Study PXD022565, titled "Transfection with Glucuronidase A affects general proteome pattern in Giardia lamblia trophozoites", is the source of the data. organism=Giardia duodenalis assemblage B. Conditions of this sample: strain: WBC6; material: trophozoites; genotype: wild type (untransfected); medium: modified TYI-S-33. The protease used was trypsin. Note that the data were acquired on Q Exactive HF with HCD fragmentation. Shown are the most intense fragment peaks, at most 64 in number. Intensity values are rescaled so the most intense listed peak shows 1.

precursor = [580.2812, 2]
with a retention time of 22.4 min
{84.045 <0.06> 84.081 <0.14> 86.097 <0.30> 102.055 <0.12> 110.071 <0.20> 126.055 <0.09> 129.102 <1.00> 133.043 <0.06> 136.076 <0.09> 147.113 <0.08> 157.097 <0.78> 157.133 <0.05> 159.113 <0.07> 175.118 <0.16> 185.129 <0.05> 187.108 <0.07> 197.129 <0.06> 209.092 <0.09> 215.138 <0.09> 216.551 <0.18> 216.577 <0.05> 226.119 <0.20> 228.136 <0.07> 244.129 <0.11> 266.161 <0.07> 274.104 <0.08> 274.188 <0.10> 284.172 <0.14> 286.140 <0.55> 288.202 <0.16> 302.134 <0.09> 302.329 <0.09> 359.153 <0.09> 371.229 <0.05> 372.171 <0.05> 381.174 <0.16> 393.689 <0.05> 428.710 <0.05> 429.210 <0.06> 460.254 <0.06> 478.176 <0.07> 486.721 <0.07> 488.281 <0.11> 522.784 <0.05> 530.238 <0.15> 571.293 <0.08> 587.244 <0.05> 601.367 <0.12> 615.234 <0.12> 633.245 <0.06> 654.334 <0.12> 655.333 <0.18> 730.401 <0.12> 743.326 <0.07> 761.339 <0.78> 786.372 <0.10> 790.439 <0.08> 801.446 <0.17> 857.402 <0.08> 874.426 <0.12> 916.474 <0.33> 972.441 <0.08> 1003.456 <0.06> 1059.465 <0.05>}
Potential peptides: {"GVEIPC[Carbamidomethyl]GYHK": "99%"}
Explained intensity: 53%
Bonds covered: 5 of 9
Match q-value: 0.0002
Source protein: Uncharacterized protein (QR46_1673, A0A132NW90)
Location: 43-52
Precursor neutral mass: 1158.548 Da
Marked peaks: 129.102 a2+ | 157.097 b2+ | 761.339 y6+ | 286.140 b3+ | 86.097 imm. L/I | 110.071 imm. H | 381.174 y6++ | 84.081 imm. K-NH3 | 284.172 y2+ | 874.426 y7+ | 615.234 int. PC[Carbamidomethyl]GYH | 102.055 imm. E | 136.076 imm. Y | 857.402 y7-NH3+ | 147.113 y1+ | 266.161 y2-H2O+ | 478.176 int. PC[Carbamidomethyl]GY | 133.043 imm. C(cam) | 84.045 imm. E-H2O